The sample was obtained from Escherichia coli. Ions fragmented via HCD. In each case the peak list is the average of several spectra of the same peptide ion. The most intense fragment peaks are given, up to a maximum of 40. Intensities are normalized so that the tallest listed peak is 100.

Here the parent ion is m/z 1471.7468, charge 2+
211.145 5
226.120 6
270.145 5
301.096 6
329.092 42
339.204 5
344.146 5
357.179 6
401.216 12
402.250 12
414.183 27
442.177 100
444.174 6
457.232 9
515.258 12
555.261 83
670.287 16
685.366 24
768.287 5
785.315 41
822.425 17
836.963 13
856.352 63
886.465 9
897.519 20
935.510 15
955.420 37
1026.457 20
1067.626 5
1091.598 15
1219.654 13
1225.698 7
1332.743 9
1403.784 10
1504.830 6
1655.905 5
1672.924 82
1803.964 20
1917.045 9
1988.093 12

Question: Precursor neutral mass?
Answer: Subtract 1.00728 from the m/z and multiply the result by 2: 2941.479 Da.

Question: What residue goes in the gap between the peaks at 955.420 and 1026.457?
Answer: The residue mass of alanine (A) is 71.037, which matches the gap of 71.037.

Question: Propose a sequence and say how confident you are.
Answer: C(pyrocam)NALLDDAVALMPATAIQGVLHGINPER [0.99]

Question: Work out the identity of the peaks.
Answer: 442.177 [b4], 555.261 [b5], 1672.924 [y16], 856.352 [b8], 329.092 [b3], 785.315 [b7], 955.420 [b9], 414.183 [a4], 685.366 [y6], 1803.964 [y17], 1026.457 [b10], 822.425 [y7], 670.287 [b6], 935.510 [y8], 1091.598 [y10], 836.963 [y16²⁺], 1219.654 [y11], 401.216 [y3], 515.258 [y4], 1988.093 [y19], 1403.784 [y13], 1917.045 [y18], 457.232 [internal-LLDD], 1332.743 [y12], 1504.830 [y14], 301.096 [a3], 357.179 [internal-DAVA], 270.145 [internal-PAT], 768.287 [b7-NH3], 1655.905 [y16-NH3], 344.146 [internal-LDD]

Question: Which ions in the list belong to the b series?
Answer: b3, b4, b5, b6, b7, b8, b9 and b10.

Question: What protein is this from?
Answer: Uncharacterized protein YphG (yphG, P76585), residues 391 to 418.

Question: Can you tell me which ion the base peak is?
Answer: At m/z 442.177 the ion is b4, which denotes the first 4 residues (CNAL), charge 1+.

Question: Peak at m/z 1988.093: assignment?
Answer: The identity of the m/z 1988.093 peak is y19: the last 19 residues (ALMPATAIQGVLHGINPER), charge 1+.